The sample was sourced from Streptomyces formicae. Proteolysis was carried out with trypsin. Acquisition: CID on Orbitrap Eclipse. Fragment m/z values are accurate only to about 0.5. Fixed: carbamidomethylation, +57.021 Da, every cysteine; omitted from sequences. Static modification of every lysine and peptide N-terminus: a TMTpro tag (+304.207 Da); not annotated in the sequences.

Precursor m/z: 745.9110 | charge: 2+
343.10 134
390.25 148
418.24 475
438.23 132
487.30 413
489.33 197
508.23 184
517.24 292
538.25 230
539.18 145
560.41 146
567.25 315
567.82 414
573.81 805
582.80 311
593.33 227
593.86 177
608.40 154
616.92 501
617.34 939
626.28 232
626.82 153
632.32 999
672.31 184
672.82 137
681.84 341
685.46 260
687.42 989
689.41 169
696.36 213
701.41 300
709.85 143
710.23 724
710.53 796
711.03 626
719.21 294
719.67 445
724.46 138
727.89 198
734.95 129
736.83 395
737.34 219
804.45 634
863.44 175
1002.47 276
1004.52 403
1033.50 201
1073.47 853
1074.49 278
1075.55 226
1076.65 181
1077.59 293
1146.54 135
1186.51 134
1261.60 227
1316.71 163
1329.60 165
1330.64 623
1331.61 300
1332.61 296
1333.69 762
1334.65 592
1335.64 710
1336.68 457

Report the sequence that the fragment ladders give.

Taking the precursor at m/z 745.9110 with its charge of 2+, we get a neutral mass of 1489.807 Da.

y series, read from the C-terminus, starting from water plus a proton (19.018):
y? 487.30: +468.28 = residues not identified by this step
y? 687.42: +200.12 = a gap consistent with A + E, or L/I + S, or T + V
y? 1002.47: +315.05 = a gap consistent with E + W
y? 1073.47: +71.00 = A
Taking the last y ion from MH+ leaves 417.34 = L/I with the terminal +304.21

The b-ion series, read from the N-terminus, with a start of 1.007 (one proton):
b1 418.24: +417.23 = L/I with the terminal +304.21
b2 489.33: +71.09 = A
b3 560.41: +71.08 = A
b4 689.41: +129.00 = E
b5 804.45: +115.04 = D
b7 1004.52: +200.07 = a gap consistent with A + E, or L/I + S, or T + V
b9 1146.54: +142.02 = tentatively A + A
b11 1316.71: +170.17 = a gap consistent with A + V, or G + L/I
Beyond the last b ion, up to the whole peptide (MH+, less water): 156.09 = R

Result: LAAED[gap 200.07][gap 142.02][gap 170.17]R, incomplete where a mass is shown. Each L may be isoleucine.

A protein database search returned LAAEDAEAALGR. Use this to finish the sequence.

AE weighs 200.080, for the gap of 200.07.
AA weighs 142.074, for the gap of 142.02.
LG weighs 170.106, for the gap of 170.17.
Whole peptide: calculated 1489.806 Da, measured 1489.807.

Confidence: 99%
Interpreted peaks:
| m/z | ion |
|---|---|
| 687.42 | y7 |
| 1073.47 | y11 |
| 804.45 | b5 |
| 418.24 | b1 |
| 487.30 | y5 |
| 1004.52 | b7 |
| 736.83 | precursor-H2O++ |
| 1074.49 | y11 iso1 |
| 1002.47 | y10 |
| 489.33 | b2 |
| 689.41 | b4 |
| 1316.71 | b11 |
| 390.25 | a1 |
| 560.41 | b3 |
| 1146.54 | b9 |